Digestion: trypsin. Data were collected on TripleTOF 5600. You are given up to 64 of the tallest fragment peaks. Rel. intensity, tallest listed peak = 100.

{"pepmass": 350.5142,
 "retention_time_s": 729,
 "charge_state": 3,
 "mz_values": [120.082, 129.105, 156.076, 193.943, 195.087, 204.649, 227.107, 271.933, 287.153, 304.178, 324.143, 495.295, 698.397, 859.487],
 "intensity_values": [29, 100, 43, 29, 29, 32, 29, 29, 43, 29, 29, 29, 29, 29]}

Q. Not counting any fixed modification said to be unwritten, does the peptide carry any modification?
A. Nope.

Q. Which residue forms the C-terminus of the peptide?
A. Residue: histidine (H).

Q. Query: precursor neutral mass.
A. Multiplying (m/z − 1.00728) by 3 gives a neutral mass of 1048.521 Da.

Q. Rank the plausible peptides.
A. FRVHGEPAH (high)

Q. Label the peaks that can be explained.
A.
| m/z | ion |
|---|---|
| 120.082 | imm. F |
| 156.076 | y1 |
| 227.107 | y4++ |
| 287.153 | b2-NH3 |
| 304.178 | b2 |
| 324.143 | y6++ |

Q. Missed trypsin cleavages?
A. 1 missed, following R2.

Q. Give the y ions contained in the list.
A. y1, y4 and y6.